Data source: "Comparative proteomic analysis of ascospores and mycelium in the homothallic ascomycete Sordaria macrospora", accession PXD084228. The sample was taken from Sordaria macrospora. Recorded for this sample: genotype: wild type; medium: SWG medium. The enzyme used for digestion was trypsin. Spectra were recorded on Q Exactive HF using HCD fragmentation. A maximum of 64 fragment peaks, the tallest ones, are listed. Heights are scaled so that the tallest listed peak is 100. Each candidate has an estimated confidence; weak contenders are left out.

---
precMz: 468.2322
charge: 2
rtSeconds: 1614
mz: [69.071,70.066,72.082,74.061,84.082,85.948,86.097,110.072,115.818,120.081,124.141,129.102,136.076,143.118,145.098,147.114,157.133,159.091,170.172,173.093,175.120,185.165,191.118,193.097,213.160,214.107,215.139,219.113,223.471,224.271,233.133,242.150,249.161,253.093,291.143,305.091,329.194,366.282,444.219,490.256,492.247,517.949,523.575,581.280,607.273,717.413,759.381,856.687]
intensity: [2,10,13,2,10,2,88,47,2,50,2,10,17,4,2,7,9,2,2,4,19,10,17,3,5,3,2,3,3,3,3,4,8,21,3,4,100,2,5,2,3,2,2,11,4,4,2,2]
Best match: TARDWMR
Confidence: likely
Close rivals: nothing close
Ions assigned: a1 at 74.061, a2 at 145.098, W immonium at 159.091, b2 at 173.093, y1 at 175.120, b3 at 329.194, b4 at 444.219, y3 at 492.247, y4 at 607.273